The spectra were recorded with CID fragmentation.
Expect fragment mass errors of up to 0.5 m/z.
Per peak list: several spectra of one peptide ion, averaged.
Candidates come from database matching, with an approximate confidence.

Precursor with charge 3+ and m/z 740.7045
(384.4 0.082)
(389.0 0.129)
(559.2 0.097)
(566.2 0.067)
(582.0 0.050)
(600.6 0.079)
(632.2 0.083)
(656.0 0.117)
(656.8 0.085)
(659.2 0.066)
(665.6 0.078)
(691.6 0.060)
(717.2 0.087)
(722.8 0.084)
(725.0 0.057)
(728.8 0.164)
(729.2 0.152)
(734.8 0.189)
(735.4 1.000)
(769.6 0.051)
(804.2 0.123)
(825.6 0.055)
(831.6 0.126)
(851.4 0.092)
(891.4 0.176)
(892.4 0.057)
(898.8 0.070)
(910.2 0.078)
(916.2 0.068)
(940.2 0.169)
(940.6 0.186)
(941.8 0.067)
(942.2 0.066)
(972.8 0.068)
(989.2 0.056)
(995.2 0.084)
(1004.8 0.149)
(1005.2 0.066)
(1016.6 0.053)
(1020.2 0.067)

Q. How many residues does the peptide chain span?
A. Its length is 23 residues.

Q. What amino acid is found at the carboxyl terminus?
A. Residue: lysine (K).

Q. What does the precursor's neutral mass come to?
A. 2219.092 Da, from (m/z − 1.00728) × 3.

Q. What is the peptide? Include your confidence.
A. VLKPDGSSSSGGQESSSAGLLEK, 99%

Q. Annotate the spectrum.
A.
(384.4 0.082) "unassigned"
(389.0 0.129) "y3"
(559.2 0.097) "y5"
(566.2 0.067) "unassigned"
(582.0 0.050) "unassigned"
(600.6 0.079) "b13++"
(632.2 0.083) "y13++"
(656.0 0.117) "unassigned"
(656.8 0.085) "unassigned"
(659.2 0.066) "unassigned"
(665.6 0.078) "unassigned"
(691.6 0.060) "unassigned"
(717.2 0.087) "y7"
(722.8 0.084) "unassigned"
(725.0 0.057) "unassigned"
(728.8 0.164) "unassigned"
(729.2 0.152) "unassigned"
(734.8 0.189) "precursor-H2O+++"
(735.4 1.000) "precursor-NH3+++"
(769.6 0.051) "unassigned"
(804.2 0.123) "y8"
(825.6 0.055) "unassigned"
(831.6 0.126) "b18++"
(851.4 0.092) "unassigned"
(891.4 0.176) "y9"
(892.4 0.057) "y9 isotope"
(898.8 0.070) "unassigned"
(910.2 0.078) "unassigned"
(916.2 0.068) "b20++"
(940.2 0.169) "unassigned"
(940.6 0.186) "y20++"
(941.8 0.067) "unassigned"
(942.2 0.066) "unassigned"
(972.8 0.068) "b21++"
(989.2 0.056) "unassigned"
(995.2 0.084) "unassigned"
(1004.8 0.149) "y21++"
(1005.2 0.066) "unassigned"
(1016.6 0.053) "unassigned"
(1020.2 0.067) "y10"

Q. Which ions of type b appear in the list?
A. b13, b18, b20 and b21.